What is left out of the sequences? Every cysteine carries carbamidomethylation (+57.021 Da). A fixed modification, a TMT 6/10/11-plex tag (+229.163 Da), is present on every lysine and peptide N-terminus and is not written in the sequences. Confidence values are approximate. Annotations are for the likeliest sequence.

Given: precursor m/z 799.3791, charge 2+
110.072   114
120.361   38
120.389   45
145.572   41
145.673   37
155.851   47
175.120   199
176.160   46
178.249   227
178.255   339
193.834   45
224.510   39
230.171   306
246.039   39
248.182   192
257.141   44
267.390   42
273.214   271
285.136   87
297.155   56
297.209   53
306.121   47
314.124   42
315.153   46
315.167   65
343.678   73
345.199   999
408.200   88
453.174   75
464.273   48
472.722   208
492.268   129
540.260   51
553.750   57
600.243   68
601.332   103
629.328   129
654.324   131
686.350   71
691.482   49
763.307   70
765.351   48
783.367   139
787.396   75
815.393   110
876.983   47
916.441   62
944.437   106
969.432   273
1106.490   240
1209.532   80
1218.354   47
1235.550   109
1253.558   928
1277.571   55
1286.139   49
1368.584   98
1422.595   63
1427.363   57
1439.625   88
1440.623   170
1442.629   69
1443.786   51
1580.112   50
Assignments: {"b1": 345.199, "y10": 1253.558, "intact tag": 230.171, "y8": 969.432, "y9": 1106.490, "b6++": 472.722, "y1": 175.120, "y6": 783.367, "y5": 654.324, "b2": 492.268, "b3": 629.328, "immonium H": 110.072, "b5": 815.393, "y10-H2O": 1235.550, "b6": 944.437, "a3": 601.332, "b5++": 408.200, "FH internal": 285.136, "HGEE internal": 453.174, "a5": 787.396, "b4": 686.350, "a6": 916.441, "y9++": 553.750, "b9-H2O": 1277.571, "a2": 464.273, "y6-H2O": 765.351, "FH-CO internal": 257.141}
Candidate: N[Deamidated]FHGEEYSTQR
Match confidence: 0.99
Monoisotopic mass: 1596.7371 Da; Share of listed intensity explained: 63%; Protein: Beta-lactamase domain protein (Dhaf_1187, B8G130); Measured neutral mass: 1596.744 Da; Order not shown by the fragments: Y7-Q10

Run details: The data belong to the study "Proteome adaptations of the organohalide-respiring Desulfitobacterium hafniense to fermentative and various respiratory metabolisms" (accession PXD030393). The sample material stems from Desulfitobacterium hafniense DCB-2. Sample conditions: strain: DCB-2; material: cells; extract: OFF-Gel peptide fraction; fraction: 02. Protease used: trypsin. Fragmentation: HCD; instrument: Orbitrap Fusion Lumos.